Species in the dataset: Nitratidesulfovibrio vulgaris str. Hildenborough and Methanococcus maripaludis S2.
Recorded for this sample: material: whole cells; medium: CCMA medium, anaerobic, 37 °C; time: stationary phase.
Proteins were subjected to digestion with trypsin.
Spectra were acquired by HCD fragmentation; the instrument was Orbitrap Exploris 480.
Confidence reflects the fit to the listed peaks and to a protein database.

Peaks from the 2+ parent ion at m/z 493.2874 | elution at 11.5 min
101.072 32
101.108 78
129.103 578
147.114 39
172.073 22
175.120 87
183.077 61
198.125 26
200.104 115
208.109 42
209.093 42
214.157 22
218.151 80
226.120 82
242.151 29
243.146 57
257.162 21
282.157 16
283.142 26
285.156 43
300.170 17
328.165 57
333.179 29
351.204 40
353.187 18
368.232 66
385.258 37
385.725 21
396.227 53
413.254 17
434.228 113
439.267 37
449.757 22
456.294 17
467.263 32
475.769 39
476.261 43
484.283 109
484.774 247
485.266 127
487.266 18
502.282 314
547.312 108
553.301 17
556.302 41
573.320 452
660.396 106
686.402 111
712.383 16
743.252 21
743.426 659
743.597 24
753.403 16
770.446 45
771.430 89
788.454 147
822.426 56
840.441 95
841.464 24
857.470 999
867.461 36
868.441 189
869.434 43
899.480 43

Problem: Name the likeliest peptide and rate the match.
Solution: KNGIAPMVR
Chance of being right: 0.99

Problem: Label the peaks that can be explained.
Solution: 101.11 -> a(1), 172.07 -> int(NG), 175.12 -> y(1), 198.13 -> b(4)-H2O++, 226.12 -> b(2)-NH3, 242.15 -> int(GIA), 243.15 -> b(2), 257.16 -> y(2)-NH3, 282.16 -> b(3)-H2O, 283.14 -> b(3)-NH3, 285.16 -> int(NGI), 300.17 -> b(3), 385.26 -> a(4), 396.23 -> b(4)-NH3, 413.25 -> b(4), 467.26 -> b(5)-NH3, 484.77 -> precursor-NH3++, 502.28 -> y(4), 573.32 -> y(5), 686.40 -> y(6), 712.38 -> b(7), 743.43 -> y(7), 840.44 -> y(8)-NH3, 857.47 -> y(8)
Looks chimeric with: AQQIITDAK/2 at m/z 494.28, with 147.11 -> y(1), 200.10 -> b(2), 218.15 -> y(2), 328.17 -> b(3), 333.18 -> y(3), 434.23 -> y(4), 547.31 -> y(5), 660.40 -> y(6), 788.45 -> y(7)